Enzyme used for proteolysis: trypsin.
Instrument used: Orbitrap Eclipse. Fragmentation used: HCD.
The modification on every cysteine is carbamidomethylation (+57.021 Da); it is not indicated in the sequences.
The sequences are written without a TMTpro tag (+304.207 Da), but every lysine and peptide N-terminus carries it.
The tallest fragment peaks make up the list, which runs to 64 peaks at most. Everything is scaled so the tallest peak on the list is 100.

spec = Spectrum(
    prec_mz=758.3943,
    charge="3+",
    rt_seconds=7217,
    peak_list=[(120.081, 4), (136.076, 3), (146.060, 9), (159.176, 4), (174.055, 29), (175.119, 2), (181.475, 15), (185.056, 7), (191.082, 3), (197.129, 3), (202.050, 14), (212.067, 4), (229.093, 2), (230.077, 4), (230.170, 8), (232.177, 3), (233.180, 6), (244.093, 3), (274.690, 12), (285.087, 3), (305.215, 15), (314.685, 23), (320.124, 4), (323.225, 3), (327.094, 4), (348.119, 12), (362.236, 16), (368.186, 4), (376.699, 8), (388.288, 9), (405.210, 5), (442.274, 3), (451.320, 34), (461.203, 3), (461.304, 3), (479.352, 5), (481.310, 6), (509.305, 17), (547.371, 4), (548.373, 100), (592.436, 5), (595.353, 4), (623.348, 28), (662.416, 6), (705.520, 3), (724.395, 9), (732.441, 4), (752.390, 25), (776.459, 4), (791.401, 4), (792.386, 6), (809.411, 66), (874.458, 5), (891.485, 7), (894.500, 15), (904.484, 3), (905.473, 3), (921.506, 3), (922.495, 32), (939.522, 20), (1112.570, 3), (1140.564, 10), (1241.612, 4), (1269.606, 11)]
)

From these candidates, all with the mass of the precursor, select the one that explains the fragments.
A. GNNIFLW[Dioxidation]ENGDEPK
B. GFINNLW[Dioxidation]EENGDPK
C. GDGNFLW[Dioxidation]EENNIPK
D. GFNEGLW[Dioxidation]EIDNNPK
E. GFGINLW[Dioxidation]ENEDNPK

The answer is D. b and y ions matched to peaks: 4 for A, 5 for B, 4 for C, 14 for D and 6 for E.

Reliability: high
Annotated peaks: immonium F = 120.081; int. NN = 229.093; int. DN = 230.077; int. NE = 244.093; y2(2+) = 274.690; tag ion = 305.215; int. W[Dioxidation]E-CO = 320.124; int. W[Dioxidation]E = 348.119; b1 = 362.236; y1 = 451.320; int. LW[Dioxidation]E = 461.203; a2 = 481.310; b2 = 509.305; y2 = 548.373; a3 = 595.353; b3 = 623.348; y3 = 662.416; a4 = 724.395; b4 = 752.390; y4 = 776.459; b5-H2O = 791.401; b5-NH3 = 792.386; b5 = 809.411; y5-NH3 = 874.458; y5 = 891.485; a6 = 894.500; b6-H2O = 904.484; b6-NH3 = 905.473; b6 = 922.495; a7 = 1112.570; b7 = 1140.564; a8 = 1241.612; b8 = 1269.606